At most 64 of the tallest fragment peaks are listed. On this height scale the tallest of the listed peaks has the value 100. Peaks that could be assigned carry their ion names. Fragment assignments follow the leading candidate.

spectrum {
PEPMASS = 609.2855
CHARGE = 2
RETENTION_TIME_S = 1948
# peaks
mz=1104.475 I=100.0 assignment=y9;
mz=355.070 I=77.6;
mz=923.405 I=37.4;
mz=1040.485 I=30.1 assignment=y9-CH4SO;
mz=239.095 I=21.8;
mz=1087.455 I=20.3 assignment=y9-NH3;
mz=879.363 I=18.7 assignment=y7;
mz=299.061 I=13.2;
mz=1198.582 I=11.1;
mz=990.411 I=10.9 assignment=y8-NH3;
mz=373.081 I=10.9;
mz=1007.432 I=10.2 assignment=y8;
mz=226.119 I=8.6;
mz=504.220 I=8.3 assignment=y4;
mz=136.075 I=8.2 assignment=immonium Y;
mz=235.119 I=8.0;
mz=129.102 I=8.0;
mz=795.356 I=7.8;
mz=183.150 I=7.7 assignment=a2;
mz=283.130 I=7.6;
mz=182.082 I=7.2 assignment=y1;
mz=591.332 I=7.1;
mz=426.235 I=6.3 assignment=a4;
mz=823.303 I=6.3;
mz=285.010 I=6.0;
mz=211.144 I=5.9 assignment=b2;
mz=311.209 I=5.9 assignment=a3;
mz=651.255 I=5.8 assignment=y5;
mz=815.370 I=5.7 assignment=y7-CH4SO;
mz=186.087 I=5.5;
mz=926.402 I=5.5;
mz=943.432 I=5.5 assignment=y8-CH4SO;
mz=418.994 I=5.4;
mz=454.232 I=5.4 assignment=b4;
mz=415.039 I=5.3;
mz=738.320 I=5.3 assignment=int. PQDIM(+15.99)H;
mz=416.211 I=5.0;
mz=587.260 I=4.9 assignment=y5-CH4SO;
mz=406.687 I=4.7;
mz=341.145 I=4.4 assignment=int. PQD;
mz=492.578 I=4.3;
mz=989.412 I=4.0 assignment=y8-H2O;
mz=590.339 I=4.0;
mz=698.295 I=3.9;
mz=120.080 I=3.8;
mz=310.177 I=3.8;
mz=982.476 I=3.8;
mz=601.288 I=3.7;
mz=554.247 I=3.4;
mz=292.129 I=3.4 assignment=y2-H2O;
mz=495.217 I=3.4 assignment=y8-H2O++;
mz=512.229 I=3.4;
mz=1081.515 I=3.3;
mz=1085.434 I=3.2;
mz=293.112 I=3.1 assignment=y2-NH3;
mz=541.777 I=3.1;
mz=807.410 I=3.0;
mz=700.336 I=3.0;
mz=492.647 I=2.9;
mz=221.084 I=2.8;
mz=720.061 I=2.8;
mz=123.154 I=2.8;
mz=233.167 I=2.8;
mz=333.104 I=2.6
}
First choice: IPQDIM(+15.99)HGQY
Assignment confidence: almost certain
Modifications: oxidation on M6; Matched intensity: 47%; Backbone bonds with an ion: 7 of 9; Measured neutral mass: 1216.556 Da; Order not shown by the fragments: H7-Q9

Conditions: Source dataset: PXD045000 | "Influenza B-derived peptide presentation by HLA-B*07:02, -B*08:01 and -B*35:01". The sample under study is from Homo sapiens. The sample: strain: C1R.B*35:01; material: B-lymphoblastoid cells; genotype: transfected with HLA-B*35:01; treatment: uninfected; extract: HLA class I peptides immunopurified with W6/32 antibody; fraction: pool 5. No protease step here; the peptides were measured undigested. MS instrument: Q Exactive.